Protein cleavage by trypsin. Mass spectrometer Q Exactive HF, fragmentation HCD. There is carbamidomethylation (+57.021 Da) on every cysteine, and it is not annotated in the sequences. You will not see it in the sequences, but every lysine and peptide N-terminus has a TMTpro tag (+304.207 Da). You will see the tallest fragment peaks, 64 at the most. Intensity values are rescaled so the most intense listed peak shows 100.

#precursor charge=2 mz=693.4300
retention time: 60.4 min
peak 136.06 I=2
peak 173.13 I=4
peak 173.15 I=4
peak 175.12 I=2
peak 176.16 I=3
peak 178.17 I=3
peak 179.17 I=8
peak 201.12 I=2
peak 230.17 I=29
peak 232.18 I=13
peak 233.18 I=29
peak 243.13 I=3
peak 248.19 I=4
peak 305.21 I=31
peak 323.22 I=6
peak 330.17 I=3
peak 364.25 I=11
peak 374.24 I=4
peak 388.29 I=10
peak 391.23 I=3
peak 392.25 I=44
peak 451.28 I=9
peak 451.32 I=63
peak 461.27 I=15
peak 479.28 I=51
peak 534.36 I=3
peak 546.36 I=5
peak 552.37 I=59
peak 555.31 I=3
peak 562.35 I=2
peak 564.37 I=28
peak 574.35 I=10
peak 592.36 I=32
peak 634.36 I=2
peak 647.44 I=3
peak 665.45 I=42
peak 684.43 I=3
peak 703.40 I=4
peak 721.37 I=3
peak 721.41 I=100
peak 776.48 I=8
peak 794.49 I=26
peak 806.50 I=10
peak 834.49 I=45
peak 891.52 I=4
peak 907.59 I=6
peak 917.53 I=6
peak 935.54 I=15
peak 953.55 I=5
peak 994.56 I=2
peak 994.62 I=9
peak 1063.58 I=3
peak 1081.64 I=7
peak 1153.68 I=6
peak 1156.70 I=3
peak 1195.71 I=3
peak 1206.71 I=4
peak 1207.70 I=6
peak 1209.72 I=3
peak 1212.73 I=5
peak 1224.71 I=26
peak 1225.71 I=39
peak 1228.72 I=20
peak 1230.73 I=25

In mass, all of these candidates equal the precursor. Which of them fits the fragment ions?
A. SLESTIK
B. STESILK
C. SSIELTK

Best fit: C

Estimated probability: 99%
Marked peaks: y1+ 451.32 | y2+ 552.37 | y3+ 665.45 | y4+ 794.49 | y5+ 907.59 | y6+ 994.62 | b1+ 392.25 | b2+ 479.28 | b3+ 592.36 | b4+ 721.41 | b5+ 834.49 | b6+ 935.54 | y2-H2O+ 534.36 | y3-H2O+ 647.44 | y4-H2O+ 776.48 | b2-H2O+ 461.27 | b3-H2O+ 574.35 | b4-H2O+ 703.40 | b6-H2O+ 917.53 | a1+ 364.25 | a2+ 451.28 | a3+ 564.37 | a5+ 806.50 | prec-H2O++ 684.43 | int(SI-CO) 173.13 | int(SI) 201.12 | int(IE) 243.13 | int(SIE) 330.17 | whole tag 305.21